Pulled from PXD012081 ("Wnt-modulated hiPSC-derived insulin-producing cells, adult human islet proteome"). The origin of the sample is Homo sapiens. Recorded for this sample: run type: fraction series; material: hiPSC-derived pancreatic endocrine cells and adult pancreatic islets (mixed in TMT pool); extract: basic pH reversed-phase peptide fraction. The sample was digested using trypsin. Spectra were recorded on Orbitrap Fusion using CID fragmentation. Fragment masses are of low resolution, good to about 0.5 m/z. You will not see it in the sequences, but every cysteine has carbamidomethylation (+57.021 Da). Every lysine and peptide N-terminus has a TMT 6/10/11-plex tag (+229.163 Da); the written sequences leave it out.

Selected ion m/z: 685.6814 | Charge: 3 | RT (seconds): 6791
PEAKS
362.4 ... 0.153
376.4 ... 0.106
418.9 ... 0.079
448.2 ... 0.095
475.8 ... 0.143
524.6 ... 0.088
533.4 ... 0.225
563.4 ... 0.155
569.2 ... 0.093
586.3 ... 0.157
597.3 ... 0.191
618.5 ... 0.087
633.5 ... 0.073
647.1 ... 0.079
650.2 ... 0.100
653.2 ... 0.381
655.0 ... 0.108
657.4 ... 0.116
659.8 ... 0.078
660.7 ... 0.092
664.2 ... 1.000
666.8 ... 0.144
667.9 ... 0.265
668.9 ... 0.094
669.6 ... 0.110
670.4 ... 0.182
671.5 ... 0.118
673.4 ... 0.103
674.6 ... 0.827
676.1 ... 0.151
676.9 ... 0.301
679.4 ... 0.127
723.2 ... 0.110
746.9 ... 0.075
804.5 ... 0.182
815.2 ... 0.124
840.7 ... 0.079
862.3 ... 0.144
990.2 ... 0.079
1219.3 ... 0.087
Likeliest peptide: EINHLNDQWLDLCR
Confidence: 99%
Modified residues: only the fixed ones; Mass error: +0.8 ppm; Matched intensity: 33%; Backbone bonds with an ion: 9 of 13; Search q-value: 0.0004; Source protein: Nesprin-1 (SYNE1, Q8NF91); Residues: 4210-4223; Measured neutral mass: 2054.022 Da; Order taken from the database: E1-N3, L12-R14
Marked peaks: 533.4 b7²⁺, 597.3 b8²⁺, 804.5 b11²⁺, 586.3 b3, 563.4 y4, 362.4 b4²⁺, 676.1 y5, 666.8 y10²⁺, 862.3 y6, 475.8 b6²⁺, 723.2 b4, 448.2 y3, 569.2 b3-NH3, 1219.3 y9, 990.2 y7, 418.9 b5²⁺, 746.9 b10²⁺